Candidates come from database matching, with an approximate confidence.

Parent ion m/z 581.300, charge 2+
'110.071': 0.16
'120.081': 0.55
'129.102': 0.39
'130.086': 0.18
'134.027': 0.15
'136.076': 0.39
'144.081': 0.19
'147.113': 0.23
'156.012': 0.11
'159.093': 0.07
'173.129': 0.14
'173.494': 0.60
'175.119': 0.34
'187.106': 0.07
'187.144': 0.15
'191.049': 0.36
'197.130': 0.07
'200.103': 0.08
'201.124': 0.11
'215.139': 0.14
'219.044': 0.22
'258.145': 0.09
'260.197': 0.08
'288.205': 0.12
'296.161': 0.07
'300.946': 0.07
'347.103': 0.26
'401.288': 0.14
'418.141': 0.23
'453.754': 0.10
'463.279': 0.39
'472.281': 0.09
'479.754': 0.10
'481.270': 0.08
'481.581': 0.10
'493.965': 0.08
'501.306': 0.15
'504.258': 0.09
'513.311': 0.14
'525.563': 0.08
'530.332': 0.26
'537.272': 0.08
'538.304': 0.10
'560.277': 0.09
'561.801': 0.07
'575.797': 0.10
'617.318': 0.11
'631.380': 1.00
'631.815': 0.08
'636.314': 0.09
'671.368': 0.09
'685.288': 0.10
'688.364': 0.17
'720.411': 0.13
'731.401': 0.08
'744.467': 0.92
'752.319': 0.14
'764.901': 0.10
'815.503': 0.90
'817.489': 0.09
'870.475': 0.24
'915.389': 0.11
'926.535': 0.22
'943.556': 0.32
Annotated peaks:
175.119 → y1
288.205 → y2
401.288 → y3
530.332 → y4
631.380 → y5
744.467 → y6
815.503 → y7
943.556 → y8
472.281 → y8 2+
219.044 → b2
347.103 → b3
418.141 → b4
513.311 → y4-NH3
926.535 → y8-NH3
463.279 → y8-H2O 2+
191.049 → a2
187.144 → int. LT-CO
197.130 → int. LT-H2O
200.103 → int. QA
215.139 → int. LT
Best hit: GC[Carboxymethyl]QALTELLR
Probability: 99%
Modifications: carboxymethylation on C2
Chemical formula: C48H84N14O17S
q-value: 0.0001
Protein match: Signal-induced proliferation-associated 1-like protein 3 (SIPA1L3, O60292)
Residues whose order the peaks leave open: G1-C2

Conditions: In terms of species, the sample is from Homo sapiens. Conditions of this sample: material: immortalized podocytes, streptavidin pulldown; treatment: BioID bait Rac1; genotype: nucleotide-free mutant. The protease used was trypsin. The peptides were measured on Orbitrap Fusion.